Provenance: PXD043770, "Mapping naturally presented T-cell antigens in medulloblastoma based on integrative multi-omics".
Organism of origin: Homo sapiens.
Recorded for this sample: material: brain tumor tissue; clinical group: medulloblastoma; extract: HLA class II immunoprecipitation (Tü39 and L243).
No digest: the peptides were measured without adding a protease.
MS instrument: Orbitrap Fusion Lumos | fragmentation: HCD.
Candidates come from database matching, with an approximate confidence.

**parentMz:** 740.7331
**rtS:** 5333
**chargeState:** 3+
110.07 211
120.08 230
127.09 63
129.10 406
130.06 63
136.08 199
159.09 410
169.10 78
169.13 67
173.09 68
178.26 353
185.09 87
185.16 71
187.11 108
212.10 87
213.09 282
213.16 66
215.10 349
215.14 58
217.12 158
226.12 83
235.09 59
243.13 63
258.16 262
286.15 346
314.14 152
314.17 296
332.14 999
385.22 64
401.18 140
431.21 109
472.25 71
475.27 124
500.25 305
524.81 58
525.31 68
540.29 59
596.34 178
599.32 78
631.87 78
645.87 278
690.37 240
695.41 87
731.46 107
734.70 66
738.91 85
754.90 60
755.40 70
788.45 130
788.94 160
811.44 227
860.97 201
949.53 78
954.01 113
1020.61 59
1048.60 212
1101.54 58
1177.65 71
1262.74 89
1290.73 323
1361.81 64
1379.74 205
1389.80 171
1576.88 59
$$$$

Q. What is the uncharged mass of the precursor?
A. Evaluating 3 × (m/z − 1.00728) gives 2219.177 Da.

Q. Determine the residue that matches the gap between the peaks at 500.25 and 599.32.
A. The spacing of 99.07 matches valine (V), whose residue mass is 99.07.

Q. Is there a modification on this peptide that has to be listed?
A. No, none.

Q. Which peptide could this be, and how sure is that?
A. VDVWVIEPQGLRFLHVPDT
Probability: 99%
Competing matches: -

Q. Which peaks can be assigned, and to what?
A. 332.14 is y3; 159.09 is immonium W; 215.10 is b2; 286.15 is internal VW; 500.25 is b4; 314.17 is b3; 213.09 is internal PD; 258.16 is internal VW-CO; 690.37 is y12 2+; 120.08 is immonium F; 811.44 is y14 2+; 110.07 is immonium H; 1379.74 is y12; 860.97 is y15 2+; 314.14 is y3-H2O; 401.18 is internal DVW; 954.01 is y16 2+; 431.21 is y4; 187.11 is a2; 185.09 is internal PD-CO; 226.12 is internal PQ; 599.32 is b5; 472.25 is a4; 185.16 is internal VI-CO; 755.40 is y13 2+ isotope; 213.16 is internal VI; 385.22 is internal VWV; 243.13 is internal IE; 754.90 is y13 2+; 235.09 is y2; 215.14 is internal IE-CO

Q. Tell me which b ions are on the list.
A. b2, b3, b4 and b5.

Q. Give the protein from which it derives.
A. Inter-alpha-trypsin inhibitor heavy chain H2 (ITIH2, P19823), residues 211 to 229.

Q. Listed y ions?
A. y2, y3, y4, y12, y13, y14, y15 and y16.